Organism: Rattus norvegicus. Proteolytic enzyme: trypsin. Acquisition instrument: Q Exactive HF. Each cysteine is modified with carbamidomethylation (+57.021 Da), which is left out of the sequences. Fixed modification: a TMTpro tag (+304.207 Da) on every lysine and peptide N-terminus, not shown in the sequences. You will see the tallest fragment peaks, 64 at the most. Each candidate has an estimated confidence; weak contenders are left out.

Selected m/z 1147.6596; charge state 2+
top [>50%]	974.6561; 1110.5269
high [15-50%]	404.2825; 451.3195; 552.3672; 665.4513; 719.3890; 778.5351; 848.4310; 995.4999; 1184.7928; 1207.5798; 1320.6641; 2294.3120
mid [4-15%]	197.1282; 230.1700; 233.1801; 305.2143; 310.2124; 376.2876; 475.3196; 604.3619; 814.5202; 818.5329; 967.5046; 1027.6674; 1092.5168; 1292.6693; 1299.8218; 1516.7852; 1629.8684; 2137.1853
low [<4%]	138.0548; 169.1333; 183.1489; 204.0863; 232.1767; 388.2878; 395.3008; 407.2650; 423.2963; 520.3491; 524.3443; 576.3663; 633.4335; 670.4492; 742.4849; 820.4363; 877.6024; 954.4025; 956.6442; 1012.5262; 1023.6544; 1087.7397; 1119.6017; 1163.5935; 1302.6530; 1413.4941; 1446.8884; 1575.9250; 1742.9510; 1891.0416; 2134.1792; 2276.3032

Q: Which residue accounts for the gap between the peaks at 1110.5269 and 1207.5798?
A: The peaks are 97.0529 apart, matching proline (P) with residue mass 97.0528.

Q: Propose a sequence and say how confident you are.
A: {"VAEDEFDPIPVLITK": "99%"}

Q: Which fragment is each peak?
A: 451.32 (y1); 552.37 (y2); 665.45 (y3); 778.54 (y4); 877.60 (y5); 974.66 (y6); 1087.74 (y7); 1184.79 (y8); 1299.82 (y9); 1446.89 (y10); 1575.93 (y11); 1891.04 (y14); 404.28 (b1); 475.32 (b2); 604.36 (b3); 719.39 (b4); 848.43 (b5); 995.50 (b6); 1110.53 (b7); 1207.58 (b8); 1320.66 (b9); 1516.79 (b11); 1629.87 (b12); 1742.95 (b13); 956.64 (y6-H2O); 1092.52 (b7-H2O); 1302.65 (b9-H2O); 376.29 (a1); 576.37 (a3); 820.44 (a5); 967.50 (a6); 1292.67 (a9); 2294.31 (prec); 169.13 (int PV-CO); 197.13 (int PV); 310.21 (int IPV); 407.27 (int PIPV); 423.30 (int IPVL); 520.35 (int PIPVL); 524.34 (int PVLIT); 633.43 (int PIPVLI); 305.21 (tag ion)

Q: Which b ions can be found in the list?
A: b1, b2, b3, b4, b5, b6, b7, b8, b9, b11, b12 and b13.

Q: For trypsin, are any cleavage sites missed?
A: Zero.

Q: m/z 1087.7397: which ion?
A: The identity of the m/z 1087.7397 peak is y7: the last 7 residues (IPVLITK), charge 1+.